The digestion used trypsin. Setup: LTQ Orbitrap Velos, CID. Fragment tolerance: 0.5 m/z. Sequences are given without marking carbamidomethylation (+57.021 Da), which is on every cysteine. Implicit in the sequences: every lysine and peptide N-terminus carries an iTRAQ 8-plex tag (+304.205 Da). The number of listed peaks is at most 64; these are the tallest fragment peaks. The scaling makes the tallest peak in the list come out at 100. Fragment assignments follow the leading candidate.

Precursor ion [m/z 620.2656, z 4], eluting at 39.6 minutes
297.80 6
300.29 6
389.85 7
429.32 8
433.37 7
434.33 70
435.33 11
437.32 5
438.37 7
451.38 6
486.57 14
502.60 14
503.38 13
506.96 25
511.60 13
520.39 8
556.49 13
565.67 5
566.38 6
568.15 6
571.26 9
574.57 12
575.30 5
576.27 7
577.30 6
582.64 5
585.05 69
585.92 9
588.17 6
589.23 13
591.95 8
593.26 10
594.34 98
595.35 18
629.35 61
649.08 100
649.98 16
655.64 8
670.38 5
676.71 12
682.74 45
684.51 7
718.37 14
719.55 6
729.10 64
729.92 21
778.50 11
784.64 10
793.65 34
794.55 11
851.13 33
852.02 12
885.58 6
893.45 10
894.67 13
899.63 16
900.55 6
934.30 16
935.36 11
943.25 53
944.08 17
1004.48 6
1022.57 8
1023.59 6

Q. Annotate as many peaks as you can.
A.
434.33	b1
435.33	b1 iso1
437.32	y3
486.57	y13+++
506.96	y8++
556.49	y9++
566.38	a2
585.05	y10++
594.34	b2
595.35	b2 iso1
629.35	y17+++
649.08	y12++
682.74	y18+++
684.51	b10++
718.37	y6
719.55	y6 iso1
729.10	y13++
778.50	b4
793.65	y14++
851.13	y15++
893.45	b5
894.67	y16++
943.25	y17++
1004.48	b6-H2O
1022.57	b6
1023.59	b6 iso1

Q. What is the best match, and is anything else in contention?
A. ECPSDECGAGVFM[+15.9949]GSHFDR, 99%

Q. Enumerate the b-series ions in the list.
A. b1, b2, b4, b5, b6 and b10.

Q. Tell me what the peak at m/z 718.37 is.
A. The peak at m/z 718.37 is the ion y6, which here means the last 6 residues (GSHFDR), charge 1+.

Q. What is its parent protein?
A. Ubiquitin-ribosomal protein eS31 fusion protein (Rps27a, P62982, Rattus norvegicus), residues 120 to 138; it is shared, with other genes numbering 2.

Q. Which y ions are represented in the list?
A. y3, y6, y8, y9, y10, y12, y13, y14, y15, y16, y17 and y18.